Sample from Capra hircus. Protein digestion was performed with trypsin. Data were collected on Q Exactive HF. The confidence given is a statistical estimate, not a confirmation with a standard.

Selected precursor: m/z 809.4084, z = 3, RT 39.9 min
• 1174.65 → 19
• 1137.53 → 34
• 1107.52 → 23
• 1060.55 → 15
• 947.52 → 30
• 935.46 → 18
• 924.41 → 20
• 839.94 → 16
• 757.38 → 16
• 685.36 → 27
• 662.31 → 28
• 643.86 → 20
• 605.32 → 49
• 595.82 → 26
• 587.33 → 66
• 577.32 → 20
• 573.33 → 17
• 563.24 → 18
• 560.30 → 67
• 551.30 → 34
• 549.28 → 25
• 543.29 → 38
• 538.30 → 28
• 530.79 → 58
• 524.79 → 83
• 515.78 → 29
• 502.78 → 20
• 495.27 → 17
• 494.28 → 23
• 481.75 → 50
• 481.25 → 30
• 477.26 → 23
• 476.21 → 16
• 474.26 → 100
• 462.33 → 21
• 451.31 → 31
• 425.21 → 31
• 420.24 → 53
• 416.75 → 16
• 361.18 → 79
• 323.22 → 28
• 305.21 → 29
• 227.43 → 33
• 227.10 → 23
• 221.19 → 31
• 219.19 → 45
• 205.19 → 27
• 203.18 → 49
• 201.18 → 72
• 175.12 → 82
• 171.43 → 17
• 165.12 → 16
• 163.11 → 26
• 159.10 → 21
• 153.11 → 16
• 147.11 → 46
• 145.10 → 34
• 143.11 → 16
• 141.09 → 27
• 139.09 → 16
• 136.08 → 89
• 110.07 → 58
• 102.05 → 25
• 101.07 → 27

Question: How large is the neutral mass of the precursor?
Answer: Take the m/z, subtract 1.00728, multiply what remains by 3, and you get 2425.203 Da.

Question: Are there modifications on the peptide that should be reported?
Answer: Modified: yes (an iTRAQ 8-plex tag on the N-terminus and deamidation on N19).

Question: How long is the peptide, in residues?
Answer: 22 residues long.

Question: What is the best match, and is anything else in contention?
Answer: [+304.2054]-RGTGGVDTAAVGGVFDVSN[+0.9840]ADR
ID confidence: firm

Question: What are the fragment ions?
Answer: 175.12 y1 | 305.21 cleaved tag | 361.18 y3 | 416.75 b6++ | 474.26 b7++ | 476.21 y4 | 515.78 b8-H2O++ | 524.79 b8++ | 551.30 b9-H2O++ | 560.30 b9++ | 563.24 y5 | 595.82 b10++ | 662.31 y6 | 924.41 y8 | 947.52 b7 | 1060.55 b20-NH3++ | 1137.53 y11

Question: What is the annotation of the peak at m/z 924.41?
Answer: m/z 924.41 = y8; the last 8 residues (FDVSNADR), charge 1+.

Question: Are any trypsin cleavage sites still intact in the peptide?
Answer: 1 altogether: after R1.